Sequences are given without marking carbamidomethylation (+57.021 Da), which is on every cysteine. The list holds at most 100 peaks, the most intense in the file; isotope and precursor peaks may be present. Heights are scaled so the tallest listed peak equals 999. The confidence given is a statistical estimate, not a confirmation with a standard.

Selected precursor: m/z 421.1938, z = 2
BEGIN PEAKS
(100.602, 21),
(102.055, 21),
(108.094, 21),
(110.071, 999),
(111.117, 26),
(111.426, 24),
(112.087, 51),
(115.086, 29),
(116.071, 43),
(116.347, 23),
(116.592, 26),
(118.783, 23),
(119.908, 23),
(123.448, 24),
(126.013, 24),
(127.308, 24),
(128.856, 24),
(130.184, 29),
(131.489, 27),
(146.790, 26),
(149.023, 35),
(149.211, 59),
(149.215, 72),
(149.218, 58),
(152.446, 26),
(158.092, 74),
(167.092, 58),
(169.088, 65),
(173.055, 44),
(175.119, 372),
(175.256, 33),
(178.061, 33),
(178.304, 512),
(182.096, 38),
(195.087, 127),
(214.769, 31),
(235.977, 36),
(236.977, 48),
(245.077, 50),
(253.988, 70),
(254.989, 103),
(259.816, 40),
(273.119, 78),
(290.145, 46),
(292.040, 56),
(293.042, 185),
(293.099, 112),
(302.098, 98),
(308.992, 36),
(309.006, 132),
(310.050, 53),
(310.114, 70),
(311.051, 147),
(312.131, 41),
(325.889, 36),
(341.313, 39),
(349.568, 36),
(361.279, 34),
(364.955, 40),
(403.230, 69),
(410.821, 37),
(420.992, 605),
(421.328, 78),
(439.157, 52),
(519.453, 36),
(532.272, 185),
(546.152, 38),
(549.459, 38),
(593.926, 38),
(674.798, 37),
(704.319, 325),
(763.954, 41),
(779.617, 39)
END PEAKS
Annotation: 175.119 -> y1 +R; 290.145 -> y2 +D; 403.230 -> y3 +I; 532.272 -> y4 +E; 704.319 -> y6 +GD; 195.087 -> b2 +HG; 310.114 -> b3 +D; 439.157 -> b4 +E; 158.092 -> y1-NH3; 273.119 -> y2-NH3; 167.092 -> a2; 173.055 -> internal-GD; 245.077 -> internal-DE; 302.098 -> internal-GDE; 102.055 -> imm. E; 110.071 -> imm. H; 112.087 -> imm. R-NH3
Top candidate: HGDEIDR (confidence 0.99)
Modifications: none; Chemical formula: C33H52N12O14; Theoretical neutral mass: 840.3726 Da; Mass error: +0.5 ppm; Backbone bonds with an ion: 6 of 6; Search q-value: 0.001; Neutral mass: 840.373 Da; Cleavage: one end was not made by the enzyme; Residues whose order the peaks leave open: none

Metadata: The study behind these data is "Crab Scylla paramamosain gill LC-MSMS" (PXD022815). The sample under study is from Scylla paramamosain. The digest was prepared with trypsin. The instrument in this experiment was Orbitrap Fusion Lumos; ions were fragmented by HCD.